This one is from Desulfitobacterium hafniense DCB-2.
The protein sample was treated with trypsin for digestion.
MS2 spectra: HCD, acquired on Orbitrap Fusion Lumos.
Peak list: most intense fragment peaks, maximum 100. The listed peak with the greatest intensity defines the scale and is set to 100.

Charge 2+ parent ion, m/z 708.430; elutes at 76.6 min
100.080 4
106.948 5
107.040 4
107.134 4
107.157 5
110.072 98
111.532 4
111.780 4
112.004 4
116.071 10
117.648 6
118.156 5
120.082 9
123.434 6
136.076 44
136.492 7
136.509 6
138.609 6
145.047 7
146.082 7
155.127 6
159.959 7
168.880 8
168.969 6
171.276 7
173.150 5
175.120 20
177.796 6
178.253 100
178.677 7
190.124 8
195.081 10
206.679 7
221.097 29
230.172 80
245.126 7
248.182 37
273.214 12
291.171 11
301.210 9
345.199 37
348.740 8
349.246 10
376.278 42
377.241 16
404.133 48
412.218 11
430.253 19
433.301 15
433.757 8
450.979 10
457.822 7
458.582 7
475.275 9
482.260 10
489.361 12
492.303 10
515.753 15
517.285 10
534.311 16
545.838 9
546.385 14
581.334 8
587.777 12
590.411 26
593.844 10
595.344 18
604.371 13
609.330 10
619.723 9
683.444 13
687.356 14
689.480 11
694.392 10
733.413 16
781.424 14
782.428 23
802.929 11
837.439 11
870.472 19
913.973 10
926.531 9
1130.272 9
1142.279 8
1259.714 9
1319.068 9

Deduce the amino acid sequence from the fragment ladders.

The precursor has m/z 708.430 and charge 2+, which gives a neutral mass of 1414.845 Da.

From the C-terminus, the y series, with water plus one proton (19.018) as its origin:
y1 376.278: +357.260 = K(+229.16)
y2 433.301: +57.023 = G
y3 546.385: +113.084 = L/I
y4 683.444: +137.059 = H
y6 926.531: +243.087 = tentatively D + Q, or E + N, or G + W, order unknown
Last y -> MH+ (whole peptide): 489.32 = tentatively F + L/I, after taking off the terminal +229.16, order unknown

The b series is read from the N-terminus and starts from a proton (1.007):
b1 377.241: +376.234 = F with the terminal +229.16
b3 604.371: +227.130 = tentatively A + R, or L/I + N, or Q + V, order unknown
b4 733.413: +129.042 = E
b5 870.472: +137.059 = H
From the last b ion to the whole peptide (MH+ - H2O): 527.37 = an unassigned stretch

Given the precursor mass, the b ion at 377.241 and the y ion at 926.531 break bonds that are 113.09 apart: L/I
Given the precursor mass, the b ion at 604.371 and the y ion at 926.531 break bonds that are 114.04 apart: N

Spectrum assigned to [+229.1629]-FINEHLGK[+229.1629] (calc. 1414.834 Da). The steps do not tell L from I, so the letters chosen there are not shown by the ladders.

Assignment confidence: firm
What each peak is:
| m/z | ion |
|---|---|
| 376.278 | y1 |
| 433.301 | y2 |
| 546.385 | y3 |
| 683.444 | y4 |
| 926.531 | y6 |
| 377.241 | b1 |
| 604.371 | b3 |
| 733.413 | b4 |
| 870.472 | b5 |
| 349.246 | a1 |
| 110.072 | Imm-H |
| 120.082 | Imm-F |
| 230.172 | tag ion |